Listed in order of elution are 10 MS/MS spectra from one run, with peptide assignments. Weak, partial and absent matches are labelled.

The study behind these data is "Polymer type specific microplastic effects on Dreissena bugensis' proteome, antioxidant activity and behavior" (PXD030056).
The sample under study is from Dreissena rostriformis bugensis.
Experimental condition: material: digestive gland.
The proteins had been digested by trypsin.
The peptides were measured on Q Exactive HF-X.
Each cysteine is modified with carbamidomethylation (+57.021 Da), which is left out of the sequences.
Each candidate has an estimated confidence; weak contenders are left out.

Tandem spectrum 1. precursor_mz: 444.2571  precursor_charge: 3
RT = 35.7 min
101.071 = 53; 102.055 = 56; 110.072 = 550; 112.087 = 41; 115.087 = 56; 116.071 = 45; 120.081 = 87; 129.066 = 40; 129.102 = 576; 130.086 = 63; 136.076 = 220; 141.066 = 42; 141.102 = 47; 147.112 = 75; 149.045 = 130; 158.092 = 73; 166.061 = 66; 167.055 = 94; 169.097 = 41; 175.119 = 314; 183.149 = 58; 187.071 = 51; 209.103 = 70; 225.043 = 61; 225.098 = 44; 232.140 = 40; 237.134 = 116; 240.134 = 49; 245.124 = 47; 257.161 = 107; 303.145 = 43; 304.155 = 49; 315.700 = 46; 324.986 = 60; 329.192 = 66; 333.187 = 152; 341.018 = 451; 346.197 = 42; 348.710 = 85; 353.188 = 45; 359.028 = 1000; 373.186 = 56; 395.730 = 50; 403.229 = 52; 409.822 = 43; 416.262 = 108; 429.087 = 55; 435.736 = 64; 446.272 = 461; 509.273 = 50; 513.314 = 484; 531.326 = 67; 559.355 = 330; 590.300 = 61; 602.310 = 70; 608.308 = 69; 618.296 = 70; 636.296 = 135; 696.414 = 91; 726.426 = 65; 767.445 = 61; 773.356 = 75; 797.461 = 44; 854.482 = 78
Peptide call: VHQKDPIPAVAR 90%
Calculated mass: 1329.7517 Da | From protein: U-box domain-containing protein (DPMN_008798, A0A9D4MYU1) | Protein positions: 316-327
Labelled peaks: {"101.071": "Imm-Q", "110.072": "Imm-H", "112.087": "Imm-R-NH3", "158.092": "y1-NH3", "175.119": "y1", "237.134": "b2", "257.161": "y5 2+", "353.188": "b6 2+", "416.262": "y4", "513.314": "y5", "590.300": "b5-H2O"}

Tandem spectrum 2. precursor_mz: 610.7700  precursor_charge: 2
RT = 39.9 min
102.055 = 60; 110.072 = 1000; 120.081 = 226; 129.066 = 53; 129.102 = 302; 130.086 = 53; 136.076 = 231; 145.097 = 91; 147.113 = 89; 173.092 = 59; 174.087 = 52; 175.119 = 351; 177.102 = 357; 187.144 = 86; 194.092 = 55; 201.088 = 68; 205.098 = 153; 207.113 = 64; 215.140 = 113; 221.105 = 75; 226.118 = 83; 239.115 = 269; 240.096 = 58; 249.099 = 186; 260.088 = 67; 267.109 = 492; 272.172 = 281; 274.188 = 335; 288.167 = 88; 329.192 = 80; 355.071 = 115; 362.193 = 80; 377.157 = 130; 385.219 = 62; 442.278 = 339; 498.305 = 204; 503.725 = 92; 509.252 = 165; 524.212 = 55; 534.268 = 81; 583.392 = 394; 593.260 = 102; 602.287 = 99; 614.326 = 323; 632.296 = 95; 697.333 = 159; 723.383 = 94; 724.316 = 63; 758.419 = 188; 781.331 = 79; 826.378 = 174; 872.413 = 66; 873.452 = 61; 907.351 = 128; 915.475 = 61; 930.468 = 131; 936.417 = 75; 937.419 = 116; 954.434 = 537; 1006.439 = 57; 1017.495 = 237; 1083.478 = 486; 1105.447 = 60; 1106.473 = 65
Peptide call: unknown

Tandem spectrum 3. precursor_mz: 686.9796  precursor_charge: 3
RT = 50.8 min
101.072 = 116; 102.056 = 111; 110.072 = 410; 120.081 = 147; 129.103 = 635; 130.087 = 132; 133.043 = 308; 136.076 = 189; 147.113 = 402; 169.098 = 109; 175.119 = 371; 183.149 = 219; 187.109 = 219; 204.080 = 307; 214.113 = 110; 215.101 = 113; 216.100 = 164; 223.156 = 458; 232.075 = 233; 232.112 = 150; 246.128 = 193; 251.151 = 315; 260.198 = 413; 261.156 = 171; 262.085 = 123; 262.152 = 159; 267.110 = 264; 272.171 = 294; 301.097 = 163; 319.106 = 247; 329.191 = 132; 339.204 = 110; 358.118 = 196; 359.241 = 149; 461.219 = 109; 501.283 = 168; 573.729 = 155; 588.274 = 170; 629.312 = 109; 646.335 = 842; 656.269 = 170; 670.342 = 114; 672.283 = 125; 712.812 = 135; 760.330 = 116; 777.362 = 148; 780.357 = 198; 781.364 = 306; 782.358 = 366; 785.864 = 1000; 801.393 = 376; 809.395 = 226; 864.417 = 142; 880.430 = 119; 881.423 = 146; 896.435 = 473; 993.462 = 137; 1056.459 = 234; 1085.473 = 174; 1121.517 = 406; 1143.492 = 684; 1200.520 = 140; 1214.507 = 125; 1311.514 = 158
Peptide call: GGTCIPIQCDHSKDDDIK 60%; or something unlisted 40%
Labelled peaks: {"101.072": "Imm-Q", "110.072": "Imm-H", "129.103": "y1-H2O", "130.087": "y1-NH3", "133.043": "Imm-C(cam)", "147.113": "y1", "216.100": "b3", "260.198": "y2", "339.204": "internal PIQ", "358.118": "b4-H2O", "672.283": "y11-NH3 2+", "777.362": "y13-NH3 2+", "785.864": "y13 2+", "809.395": "b8-H2O", "1214.507": "y10-H2O"}
Apparently also in the isolation window: CASCSYPAATMR (2+), giving y1 175.119, b2 232.075, b3 319.106, y6 646.335, y8 896.435, y9 1056.459, y10 1143.492

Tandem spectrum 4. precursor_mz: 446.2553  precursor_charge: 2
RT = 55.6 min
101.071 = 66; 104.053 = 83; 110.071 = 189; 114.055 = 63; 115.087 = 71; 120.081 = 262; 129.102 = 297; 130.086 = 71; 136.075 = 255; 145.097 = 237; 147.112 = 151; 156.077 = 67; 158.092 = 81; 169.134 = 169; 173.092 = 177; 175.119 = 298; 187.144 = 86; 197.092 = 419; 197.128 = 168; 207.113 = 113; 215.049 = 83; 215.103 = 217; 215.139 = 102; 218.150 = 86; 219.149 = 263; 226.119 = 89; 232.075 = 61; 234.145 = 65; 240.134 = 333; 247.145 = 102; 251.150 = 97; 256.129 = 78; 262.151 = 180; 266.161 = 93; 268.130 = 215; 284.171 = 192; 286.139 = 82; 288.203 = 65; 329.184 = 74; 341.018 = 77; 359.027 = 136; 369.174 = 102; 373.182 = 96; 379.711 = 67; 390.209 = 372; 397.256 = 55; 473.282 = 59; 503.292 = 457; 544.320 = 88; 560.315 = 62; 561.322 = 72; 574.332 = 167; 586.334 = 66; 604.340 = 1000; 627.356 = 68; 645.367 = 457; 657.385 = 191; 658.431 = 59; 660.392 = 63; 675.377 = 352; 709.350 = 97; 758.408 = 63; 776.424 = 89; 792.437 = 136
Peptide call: VFATAINR 90%
Calculated mass: 890.4974 Da
Labelled peaks: {"120.081": "Imm-F", "158.092": "y1-NH3", "175.119": "y1", "219.149": "a2", "247.145": "b2", "473.282": "y4", "574.332": "y5", "627.356": "y6-H2O", "645.367": "y6", "792.437": "y7"}

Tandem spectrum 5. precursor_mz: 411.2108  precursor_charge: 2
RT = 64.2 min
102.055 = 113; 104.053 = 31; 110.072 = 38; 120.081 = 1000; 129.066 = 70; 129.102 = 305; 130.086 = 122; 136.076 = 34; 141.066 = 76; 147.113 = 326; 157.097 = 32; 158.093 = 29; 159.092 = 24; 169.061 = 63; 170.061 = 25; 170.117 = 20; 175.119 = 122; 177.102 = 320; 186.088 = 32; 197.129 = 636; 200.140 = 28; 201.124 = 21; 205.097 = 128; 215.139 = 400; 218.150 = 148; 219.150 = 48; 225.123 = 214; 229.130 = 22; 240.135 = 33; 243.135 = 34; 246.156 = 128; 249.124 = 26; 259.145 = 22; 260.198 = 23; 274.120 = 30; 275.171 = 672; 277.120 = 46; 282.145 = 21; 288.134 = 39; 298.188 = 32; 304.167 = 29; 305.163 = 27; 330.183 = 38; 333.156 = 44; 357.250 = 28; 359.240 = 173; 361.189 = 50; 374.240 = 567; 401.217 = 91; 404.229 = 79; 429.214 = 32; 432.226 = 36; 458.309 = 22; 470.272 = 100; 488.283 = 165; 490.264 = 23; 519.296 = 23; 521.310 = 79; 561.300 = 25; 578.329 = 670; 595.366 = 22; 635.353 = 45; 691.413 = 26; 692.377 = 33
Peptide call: QDGFNLK 80%; or something unlisted 20%
Labelled peaks: {"120.081": "Imm-F", "129.102": "y1-H2O", "130.086": "y1-NH3", "147.113": "y1", "260.198": "y2", "374.240": "y3", "432.226": "internal GFNL", "521.310": "y4", "561.300": "y5-NH3", "578.329": "y5"}

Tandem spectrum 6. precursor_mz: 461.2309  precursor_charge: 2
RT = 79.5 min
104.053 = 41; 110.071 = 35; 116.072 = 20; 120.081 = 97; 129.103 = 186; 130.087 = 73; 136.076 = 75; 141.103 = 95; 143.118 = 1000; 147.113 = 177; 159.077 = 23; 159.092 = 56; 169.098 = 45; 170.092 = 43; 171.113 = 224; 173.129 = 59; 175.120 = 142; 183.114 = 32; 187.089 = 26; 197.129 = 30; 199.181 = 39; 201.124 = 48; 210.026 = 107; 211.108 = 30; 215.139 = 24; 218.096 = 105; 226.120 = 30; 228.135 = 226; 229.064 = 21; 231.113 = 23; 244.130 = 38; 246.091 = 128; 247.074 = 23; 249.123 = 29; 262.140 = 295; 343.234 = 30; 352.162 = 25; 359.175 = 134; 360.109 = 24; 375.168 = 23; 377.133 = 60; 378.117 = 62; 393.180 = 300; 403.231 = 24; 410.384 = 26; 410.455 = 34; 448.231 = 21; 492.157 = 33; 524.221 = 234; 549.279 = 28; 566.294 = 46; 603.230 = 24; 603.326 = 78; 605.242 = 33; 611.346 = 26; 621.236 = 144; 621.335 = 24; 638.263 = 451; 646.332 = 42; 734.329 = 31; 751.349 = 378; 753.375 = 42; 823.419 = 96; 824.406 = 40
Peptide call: GLINMMDK 98%
Calculated mass: 920.4460 Da | From protein: Aldehyde dehydrogenase (DPMN_011978, A0A9D4S0V5) | Protein positions: 90-97
Labelled peaks: {"104.053": "Imm-M", "129.103": "y1-H2O", "130.087": "y1-NH3", "143.118": "a2", "147.113": "y1", "171.113": "b2", "218.096": "internal NM-CO", "228.135": "internal IN", "244.130": "y2-H2O", "246.091": "internal NM", "247.074": "internal MD", "262.140": "y2", "359.175": "internal INM", "375.168": "y3-H2O", "377.133": "internal NMM", "378.117": "internal MMD", "393.180": "y3", "492.157": "internal NMMD", "524.221": "y4", "621.236": "y5-NH3", "638.263": "y5", "734.329": "y6-NH3", "751.349": "y6"}

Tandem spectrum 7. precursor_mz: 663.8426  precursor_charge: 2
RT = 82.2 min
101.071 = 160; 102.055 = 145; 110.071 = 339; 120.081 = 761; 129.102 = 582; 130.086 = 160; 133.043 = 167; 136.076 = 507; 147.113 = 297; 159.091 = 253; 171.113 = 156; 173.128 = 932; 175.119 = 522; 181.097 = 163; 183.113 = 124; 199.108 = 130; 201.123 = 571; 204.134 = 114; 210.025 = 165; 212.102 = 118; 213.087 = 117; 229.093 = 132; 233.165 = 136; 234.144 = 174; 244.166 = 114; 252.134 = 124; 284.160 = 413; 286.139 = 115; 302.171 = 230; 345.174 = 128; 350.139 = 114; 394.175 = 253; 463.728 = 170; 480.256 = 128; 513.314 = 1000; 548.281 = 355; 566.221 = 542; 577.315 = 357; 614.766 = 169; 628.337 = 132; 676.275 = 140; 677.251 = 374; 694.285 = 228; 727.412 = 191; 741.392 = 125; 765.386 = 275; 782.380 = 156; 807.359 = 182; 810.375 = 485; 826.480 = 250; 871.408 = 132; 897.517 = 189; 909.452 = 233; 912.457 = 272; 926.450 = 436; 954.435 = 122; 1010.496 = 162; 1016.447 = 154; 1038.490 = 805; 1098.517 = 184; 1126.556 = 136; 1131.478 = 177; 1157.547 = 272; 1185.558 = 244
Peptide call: no peptide assigned
Part of the spectrum fits: YYRPTEVEFLQGDCSK (3+), giving y1 147.113, y2 234.144, y3 394.175, y5 566.221, y6 694.285, b6 810.375, b7 909.452, y8 954.435, b8 1038.490, b9 1185.558

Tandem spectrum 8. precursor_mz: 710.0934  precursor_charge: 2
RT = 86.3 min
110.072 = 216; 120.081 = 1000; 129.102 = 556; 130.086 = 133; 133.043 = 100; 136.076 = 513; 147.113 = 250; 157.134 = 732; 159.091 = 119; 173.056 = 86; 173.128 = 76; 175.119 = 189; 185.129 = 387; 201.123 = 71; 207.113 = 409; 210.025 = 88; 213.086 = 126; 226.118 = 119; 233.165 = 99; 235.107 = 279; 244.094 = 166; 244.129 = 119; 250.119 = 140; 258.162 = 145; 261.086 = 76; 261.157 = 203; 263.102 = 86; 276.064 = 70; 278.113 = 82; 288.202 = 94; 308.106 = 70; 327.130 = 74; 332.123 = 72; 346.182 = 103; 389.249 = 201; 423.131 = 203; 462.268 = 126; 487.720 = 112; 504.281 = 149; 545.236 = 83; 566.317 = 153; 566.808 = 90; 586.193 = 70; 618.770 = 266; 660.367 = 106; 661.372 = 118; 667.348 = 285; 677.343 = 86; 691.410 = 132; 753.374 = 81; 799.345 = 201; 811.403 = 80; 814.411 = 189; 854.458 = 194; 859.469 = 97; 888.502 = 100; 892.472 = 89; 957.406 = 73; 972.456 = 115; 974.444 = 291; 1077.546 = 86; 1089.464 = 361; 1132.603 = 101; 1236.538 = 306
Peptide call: no reliable match

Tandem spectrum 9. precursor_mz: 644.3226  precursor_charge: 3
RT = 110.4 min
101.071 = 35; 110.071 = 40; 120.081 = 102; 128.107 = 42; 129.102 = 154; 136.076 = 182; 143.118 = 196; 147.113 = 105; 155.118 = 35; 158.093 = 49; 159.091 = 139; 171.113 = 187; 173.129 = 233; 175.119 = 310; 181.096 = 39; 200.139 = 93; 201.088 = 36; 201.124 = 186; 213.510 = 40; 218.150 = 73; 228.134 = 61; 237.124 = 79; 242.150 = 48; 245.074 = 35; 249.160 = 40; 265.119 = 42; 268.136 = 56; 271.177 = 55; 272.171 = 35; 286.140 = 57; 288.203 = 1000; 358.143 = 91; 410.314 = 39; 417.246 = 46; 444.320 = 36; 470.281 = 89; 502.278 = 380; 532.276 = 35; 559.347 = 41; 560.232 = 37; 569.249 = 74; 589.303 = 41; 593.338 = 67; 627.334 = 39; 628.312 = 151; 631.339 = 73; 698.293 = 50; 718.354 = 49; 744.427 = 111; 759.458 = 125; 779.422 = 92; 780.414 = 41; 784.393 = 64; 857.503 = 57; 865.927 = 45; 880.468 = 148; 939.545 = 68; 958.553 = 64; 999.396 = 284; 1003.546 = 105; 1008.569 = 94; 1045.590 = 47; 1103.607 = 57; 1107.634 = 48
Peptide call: VTYSEDEVKTWGTIFR 98%
Calculated mass: 1929.9472 Da | From protein: phenylalanine 4-monooxygenase (DPMN_042281, A0A9D4HYN7) | Protein positions: 172-187
Labelled peaks: {"120.081": "Imm-F", "136.076": "Imm-Y", "158.093": "y1-NH3", "159.091": "Imm-W", "173.129": "a2", "175.119": "y1", "201.124": "b2", "593.338": "y5", "779.422": "y6", "784.393": "y13 2+", "865.927": "y14 2+", "880.468": "y7", "1008.569": "y8", "1107.634": "y9"}
Apparently also in the isolation window: LGASTLLVDIER (2+), giving b2 171.113, b3 242.150, y3 417.246, y4 532.276, y5 631.339, y6 744.427, y8 958.553, y9 1045.590

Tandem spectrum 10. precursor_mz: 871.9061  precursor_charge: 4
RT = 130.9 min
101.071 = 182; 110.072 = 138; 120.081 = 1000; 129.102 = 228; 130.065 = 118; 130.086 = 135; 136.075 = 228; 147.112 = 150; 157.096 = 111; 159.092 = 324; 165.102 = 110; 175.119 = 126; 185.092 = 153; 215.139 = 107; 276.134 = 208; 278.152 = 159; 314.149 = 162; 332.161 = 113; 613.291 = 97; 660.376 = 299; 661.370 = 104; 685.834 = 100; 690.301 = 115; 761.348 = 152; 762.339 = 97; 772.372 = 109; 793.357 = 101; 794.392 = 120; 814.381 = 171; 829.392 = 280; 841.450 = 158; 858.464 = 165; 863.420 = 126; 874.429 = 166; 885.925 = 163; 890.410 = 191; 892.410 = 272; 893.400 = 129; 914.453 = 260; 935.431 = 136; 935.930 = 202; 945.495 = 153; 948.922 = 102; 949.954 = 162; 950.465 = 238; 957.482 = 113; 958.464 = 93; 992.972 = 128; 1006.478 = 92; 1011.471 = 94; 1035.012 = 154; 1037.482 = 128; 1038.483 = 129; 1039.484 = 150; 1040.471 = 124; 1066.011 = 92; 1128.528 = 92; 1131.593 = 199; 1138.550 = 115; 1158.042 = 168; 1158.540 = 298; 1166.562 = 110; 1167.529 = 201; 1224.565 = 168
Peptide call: not identified